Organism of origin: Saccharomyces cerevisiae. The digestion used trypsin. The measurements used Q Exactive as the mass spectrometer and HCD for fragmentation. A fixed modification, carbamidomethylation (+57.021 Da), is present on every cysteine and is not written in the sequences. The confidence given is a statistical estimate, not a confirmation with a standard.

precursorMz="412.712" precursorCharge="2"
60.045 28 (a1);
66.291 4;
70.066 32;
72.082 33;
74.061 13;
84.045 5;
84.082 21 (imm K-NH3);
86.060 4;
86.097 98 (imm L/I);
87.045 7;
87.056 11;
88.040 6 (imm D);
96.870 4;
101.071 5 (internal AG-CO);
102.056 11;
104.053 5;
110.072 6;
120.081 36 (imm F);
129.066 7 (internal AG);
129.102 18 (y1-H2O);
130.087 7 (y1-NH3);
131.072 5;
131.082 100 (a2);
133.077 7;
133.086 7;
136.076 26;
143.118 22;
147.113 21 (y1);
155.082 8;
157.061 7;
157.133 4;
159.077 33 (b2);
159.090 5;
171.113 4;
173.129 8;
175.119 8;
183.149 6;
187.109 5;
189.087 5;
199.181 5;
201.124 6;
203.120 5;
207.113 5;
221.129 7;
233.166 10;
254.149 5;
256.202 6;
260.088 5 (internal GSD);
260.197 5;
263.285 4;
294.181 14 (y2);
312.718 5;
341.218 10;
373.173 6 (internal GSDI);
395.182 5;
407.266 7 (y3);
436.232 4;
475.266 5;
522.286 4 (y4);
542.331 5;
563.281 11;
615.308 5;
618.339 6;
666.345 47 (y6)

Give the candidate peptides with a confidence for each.
SAGSDIFK, 99%

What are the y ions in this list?
y1, y2, y3, y4 and y6.

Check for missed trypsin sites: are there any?
No missed cleavages.